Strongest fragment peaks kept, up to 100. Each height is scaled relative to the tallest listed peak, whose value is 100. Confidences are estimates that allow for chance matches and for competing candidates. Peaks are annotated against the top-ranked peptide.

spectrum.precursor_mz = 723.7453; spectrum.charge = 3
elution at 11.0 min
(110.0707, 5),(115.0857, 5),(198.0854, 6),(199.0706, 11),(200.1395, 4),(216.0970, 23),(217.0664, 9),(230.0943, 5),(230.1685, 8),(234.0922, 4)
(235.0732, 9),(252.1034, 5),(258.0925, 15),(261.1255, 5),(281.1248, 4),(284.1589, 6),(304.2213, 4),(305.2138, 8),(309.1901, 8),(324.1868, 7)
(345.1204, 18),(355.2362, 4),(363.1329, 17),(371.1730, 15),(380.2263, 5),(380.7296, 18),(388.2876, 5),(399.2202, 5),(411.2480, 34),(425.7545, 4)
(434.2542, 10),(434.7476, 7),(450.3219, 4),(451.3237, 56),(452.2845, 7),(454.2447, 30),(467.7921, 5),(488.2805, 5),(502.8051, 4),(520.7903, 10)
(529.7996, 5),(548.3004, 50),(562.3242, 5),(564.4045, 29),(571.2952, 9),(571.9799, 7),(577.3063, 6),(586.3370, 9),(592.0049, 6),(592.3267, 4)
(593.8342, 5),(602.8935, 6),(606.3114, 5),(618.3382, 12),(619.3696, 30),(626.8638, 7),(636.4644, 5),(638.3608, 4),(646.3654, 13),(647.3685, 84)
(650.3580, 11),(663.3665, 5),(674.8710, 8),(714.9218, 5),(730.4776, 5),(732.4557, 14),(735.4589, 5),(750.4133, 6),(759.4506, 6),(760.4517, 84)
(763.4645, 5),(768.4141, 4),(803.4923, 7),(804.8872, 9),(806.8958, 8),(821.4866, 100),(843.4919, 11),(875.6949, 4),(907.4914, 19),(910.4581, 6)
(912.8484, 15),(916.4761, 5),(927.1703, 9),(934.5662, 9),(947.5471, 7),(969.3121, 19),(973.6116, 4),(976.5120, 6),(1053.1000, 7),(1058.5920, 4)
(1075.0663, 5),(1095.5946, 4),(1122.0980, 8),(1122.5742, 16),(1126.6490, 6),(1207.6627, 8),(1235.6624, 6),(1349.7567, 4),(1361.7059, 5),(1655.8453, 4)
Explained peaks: 451.3237 is y1, 564.4045 is y2, 821.4866 is y4, 411.2480 is y4 2+, 934.5662 is y5, 467.7921 is y5 2+, 434.2542 is b1, 548.3004 is b2, 647.3685 is b3, 760.4517 is b4, 907.4914 is b5, 1122.5742 is b7, 1235.6624 is b8, 843.4919 is b5-CH4SO, 976.5120 is b6-H2O, 619.3696 is a3, 732.4557 is a4, 1207.6627 is a8, 198.0854 is internal-SQ-H2O, 216.0970 is internal-SQ, 217.0664 is internal-M(+15.99)S-H2O, 230.0943 is internal-PC(+57.02)-CO, 235.0732 is internal-M(+15.99)S, 258.0925 is internal-PC(+57.02), 261.1255 is internal-IM(+15.99), 345.1204 is internal-M(+15.99)SQ-H2O, 355.2362 is internal-QIL, 363.1329 is internal-M(+15.99)SQ, 371.1730 is internal-LPC(+57.02), 452.2845 is internal-QILP, 305.2138 is whole tag
Assignment: (+304.21)-ENVIM(+15.99)SQILPC(+57.02)IK(+304.21), near certain
Bonds covered: 10 of 12 | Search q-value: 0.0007 | Source protein: Serine/threonine-protein phosphatase 2A 65 kDa regulatory subunit A alpha isoform (PPP2R1A, P30153) | Organism: Homo sapiens | Measured neutral mass: 2168.214 Da

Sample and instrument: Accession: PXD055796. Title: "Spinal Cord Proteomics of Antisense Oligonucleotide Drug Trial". Sampled organism(s): Homo sapiens. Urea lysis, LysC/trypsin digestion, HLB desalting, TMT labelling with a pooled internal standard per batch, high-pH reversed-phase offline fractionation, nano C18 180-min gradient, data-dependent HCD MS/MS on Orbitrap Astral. Cleaved with trypsin. The instrument was Orbitrap Astral, and the fragmentation method was HCD.